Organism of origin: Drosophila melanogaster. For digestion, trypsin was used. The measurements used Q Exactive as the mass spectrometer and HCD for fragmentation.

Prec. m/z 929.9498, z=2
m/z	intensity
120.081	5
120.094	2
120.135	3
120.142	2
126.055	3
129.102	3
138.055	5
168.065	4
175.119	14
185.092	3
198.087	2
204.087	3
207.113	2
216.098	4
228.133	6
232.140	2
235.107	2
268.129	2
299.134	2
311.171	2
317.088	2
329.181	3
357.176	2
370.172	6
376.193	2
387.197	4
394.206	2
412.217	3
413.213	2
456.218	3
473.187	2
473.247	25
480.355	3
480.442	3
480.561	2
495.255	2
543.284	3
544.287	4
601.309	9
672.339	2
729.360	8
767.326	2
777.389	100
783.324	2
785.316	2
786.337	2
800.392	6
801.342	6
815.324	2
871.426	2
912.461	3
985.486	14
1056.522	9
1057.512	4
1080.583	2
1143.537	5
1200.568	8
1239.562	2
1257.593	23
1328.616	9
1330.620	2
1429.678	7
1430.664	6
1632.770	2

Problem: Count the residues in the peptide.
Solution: 23 residues.

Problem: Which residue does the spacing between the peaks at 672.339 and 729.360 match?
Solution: Gap: 57.021 | Match: glycine (G) | Residue mass: 57.021

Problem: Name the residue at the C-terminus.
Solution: It is arginine (R).

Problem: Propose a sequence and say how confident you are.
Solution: LNTTTAGGSAGGAAGAGAPGSGR
Confidence: very high
Alternative assignments: none in contention

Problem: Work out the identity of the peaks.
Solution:
y1	175.12
int NT-H2O	198.09
int NT	216.10
b2	228.13
y2	232.14
int PGSG	299.13
b3-H2O	311.17
b3	329.18
y4	376.19
b4-H2O	412.22
y5-NH3	456.22
y5	473.25
y6	544.29
y7	601.31
y8	672.34
y9	729.36
y10	800.39
y11	871.43
y13	985.49
y14	1056.52
y15	1143.54
y16	1200.57
y17-H2O	1239.56
y17	1257.59
y18	1328.62
y19	1429.68